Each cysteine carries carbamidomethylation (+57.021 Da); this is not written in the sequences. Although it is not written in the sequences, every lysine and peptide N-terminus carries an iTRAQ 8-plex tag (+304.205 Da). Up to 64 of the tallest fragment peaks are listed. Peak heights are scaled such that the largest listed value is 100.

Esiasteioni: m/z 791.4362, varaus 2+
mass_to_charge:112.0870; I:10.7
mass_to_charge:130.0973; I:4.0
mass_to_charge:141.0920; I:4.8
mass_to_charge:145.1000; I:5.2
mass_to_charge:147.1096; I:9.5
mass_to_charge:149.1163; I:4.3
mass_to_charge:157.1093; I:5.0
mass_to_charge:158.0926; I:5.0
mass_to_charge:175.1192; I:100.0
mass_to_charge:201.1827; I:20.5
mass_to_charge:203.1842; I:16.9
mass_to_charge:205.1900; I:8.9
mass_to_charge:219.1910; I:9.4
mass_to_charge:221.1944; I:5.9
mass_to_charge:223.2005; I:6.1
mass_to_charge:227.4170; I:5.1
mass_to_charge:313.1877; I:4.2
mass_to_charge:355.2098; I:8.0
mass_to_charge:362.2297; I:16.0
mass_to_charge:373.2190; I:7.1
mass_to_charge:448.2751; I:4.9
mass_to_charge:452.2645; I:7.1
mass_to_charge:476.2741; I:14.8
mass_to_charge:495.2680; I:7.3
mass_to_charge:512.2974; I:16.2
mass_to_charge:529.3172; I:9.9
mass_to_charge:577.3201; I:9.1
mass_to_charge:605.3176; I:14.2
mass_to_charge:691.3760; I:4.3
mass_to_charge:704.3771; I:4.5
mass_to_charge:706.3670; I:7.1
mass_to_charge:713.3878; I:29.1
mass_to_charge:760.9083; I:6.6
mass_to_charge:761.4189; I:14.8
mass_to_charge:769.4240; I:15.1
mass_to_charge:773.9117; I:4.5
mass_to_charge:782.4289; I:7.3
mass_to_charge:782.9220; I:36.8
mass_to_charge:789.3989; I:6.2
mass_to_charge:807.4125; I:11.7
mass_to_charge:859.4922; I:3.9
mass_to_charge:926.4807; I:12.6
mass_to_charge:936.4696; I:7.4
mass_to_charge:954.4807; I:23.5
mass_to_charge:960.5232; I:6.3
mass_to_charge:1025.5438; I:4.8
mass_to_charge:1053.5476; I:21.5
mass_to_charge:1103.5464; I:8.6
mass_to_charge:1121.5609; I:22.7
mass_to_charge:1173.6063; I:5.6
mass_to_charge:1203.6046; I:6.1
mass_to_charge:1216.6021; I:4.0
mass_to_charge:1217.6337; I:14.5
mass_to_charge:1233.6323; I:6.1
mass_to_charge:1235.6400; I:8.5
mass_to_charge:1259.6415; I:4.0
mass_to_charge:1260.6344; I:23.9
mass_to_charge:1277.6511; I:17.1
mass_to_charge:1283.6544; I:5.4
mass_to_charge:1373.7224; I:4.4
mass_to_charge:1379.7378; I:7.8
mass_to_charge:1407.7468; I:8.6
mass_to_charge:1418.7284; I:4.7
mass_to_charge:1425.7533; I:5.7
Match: GNETTFVPTRR [confident, 99%]
Calculated mass: 1580.8578 Da | Explained intensity: 52% | Cleavages seen: 8 of 10 | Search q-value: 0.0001 | Taxon: Capra hircus | Observed mass: 1580.858 Da
Fragment annotation: 175.1192 y_1, 529.3172 y_4, 362.2297 b_1, 476.2741 b_2, 605.3176 b_3, 706.3670 b_4, 807.4125 b_5, 954.4807 b_6, 1053.5476 b_7, 1407.7468 b_10, 704.3771 b_10^2+, 157.1093 y_1-H2O, 158.0926 y_1-NH3, 512.2974 y_4-NH3, 960.5232 y_8-NH3, 1203.6046 y_10-NH3, 789.3989 b_5-H2O, 936.4696 b_6-H2O, 1233.6323 b_9-H2O, 577.3201 a_3, 926.4807 a_6, 782.4289 precursor-H2O^2+, 782.9220 precursor-NH3^2+, 355.2098 int PTR, 112.0870 R-NH3 immonium

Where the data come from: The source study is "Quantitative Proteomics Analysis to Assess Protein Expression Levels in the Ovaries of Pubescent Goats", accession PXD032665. The sample is from Capra hircus. Conditions of this sample: strain: Anhui white goat; material: ovary; itraq mix: prepubertal and pubertal ovaries. Enzyme: trypsin. Acquired on Q Exactive HF.